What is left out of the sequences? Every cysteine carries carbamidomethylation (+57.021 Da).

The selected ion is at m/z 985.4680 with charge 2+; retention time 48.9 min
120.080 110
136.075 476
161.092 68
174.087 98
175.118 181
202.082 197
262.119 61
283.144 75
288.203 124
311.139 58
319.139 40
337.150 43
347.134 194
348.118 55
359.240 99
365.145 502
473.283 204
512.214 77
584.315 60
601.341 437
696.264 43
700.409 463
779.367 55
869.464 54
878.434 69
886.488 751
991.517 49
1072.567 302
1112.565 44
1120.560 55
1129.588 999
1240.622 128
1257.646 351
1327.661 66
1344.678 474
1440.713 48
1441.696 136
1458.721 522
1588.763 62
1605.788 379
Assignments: y(1) +R = 175.12 | y(2) +L = 288.20 | y(3) +A = 359.24 | y(4) +N = 473.28 | y(5) +Q = 601.34 | y(6) +V = 700.41 | y(7) +W = 886.49 | y(8) +W = 1072.57 | y(9) +G = 1129.59 | y(10) +Q = 1257.65 | y(11) +S = 1344.68 | y(12) +N = 1458.72 | y(13) +F = 1605.79 | b(2) +NS = 202.08 | b(3) +Y = 365.15 | b(4) +F = 512.21 | y(5)-NH3 = 584.32 | y(7)-NH3 = 869.46 | y(9)-NH3 = 1112.57 | y(10)-NH3 = 1240.62 | y(11)-NH3 = 1327.66 | y(12)-H2O = 1440.71 | y(12)-NH3 = 1441.70 | y(13)-NH3 = 1588.76 | b(3)-H2O = 347.13 | b(3)-NH3 = 348.12 | b(6)-NH3 = 696.26 | a(2) = 174.09 | a(3) = 337.15 | internal FN = 262.12 | internal YF-CO = 283.14 | internal YF = 311.14 | F immonium = 120.08 | Y immonium = 136.08
Best hit: NSYFNSQGWWVQNALR
Estimated probability: 99%
Modifications: none
Molecular formula: C90H124N26O25
Calculated monoisotopic mass: 1968.9231 Da
Precursor error: -0.8 ppm
Backbone bonds with an ion: 14 of 15
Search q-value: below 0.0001
Neutral mass: 1968.921 Da
Order not fixed by the main ion series: N1-S2

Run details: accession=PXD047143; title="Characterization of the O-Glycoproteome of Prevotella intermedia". Sample source (organism): Prevotella intermedia ATCC 25611 = DSM 20706. Sample details: strain: ATCC 25611. The digestion used trypsin. Spectra were acquired on Orbitrap Fusion Lumos.